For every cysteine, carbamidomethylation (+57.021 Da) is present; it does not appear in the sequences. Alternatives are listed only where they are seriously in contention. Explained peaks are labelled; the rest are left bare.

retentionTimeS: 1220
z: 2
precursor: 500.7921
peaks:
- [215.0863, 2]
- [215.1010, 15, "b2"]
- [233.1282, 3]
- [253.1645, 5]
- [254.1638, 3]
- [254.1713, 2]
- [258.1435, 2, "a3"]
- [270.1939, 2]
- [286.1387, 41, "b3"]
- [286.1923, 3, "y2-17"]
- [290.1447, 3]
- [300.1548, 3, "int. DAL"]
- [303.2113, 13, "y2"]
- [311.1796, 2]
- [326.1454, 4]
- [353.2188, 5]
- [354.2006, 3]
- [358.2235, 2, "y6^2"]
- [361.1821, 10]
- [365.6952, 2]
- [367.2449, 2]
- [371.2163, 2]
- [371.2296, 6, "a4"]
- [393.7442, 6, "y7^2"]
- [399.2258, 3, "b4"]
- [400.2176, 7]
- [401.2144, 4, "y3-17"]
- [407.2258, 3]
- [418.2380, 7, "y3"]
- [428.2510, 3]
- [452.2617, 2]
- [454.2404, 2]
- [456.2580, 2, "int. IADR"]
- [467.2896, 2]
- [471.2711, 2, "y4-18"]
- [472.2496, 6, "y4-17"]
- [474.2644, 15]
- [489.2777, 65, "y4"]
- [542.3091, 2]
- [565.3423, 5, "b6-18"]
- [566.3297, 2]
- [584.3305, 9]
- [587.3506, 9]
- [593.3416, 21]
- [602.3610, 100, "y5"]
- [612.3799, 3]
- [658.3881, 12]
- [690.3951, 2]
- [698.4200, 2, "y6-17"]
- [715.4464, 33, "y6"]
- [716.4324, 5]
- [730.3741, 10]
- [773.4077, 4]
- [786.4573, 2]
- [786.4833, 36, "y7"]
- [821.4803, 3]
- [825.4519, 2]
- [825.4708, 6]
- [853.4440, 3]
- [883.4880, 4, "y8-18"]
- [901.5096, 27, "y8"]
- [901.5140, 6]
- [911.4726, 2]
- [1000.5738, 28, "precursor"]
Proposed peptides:
1. VDALIADRK [99%]
Mods: none
Molecular formula: C43H77N13O14
Theoretical neutral mass: 999.5713 Da
Precursor mass error: -1.6 ppm
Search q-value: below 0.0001
Protein match: Alanine--tRNA ligase (alaS, Q9A5C1)
Residues: 739-747
Precursor neutral mass: 999.570 Da
Further peaks fit a co-eluting peptide: IRPPEPYK (2+), giving b2 270.1939, b3 367.2449, y3 407.2258, b5 593.3416, b6 690.3951, y6 730.3741

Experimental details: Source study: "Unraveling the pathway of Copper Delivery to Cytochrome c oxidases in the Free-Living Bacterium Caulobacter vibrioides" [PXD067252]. Biological source: Caulobacter vibrioides NA1000. Sample conditions: strain: NA1000; material: whole cells. Protease: trypsin. Analysis was carried out on timsTOF Pro.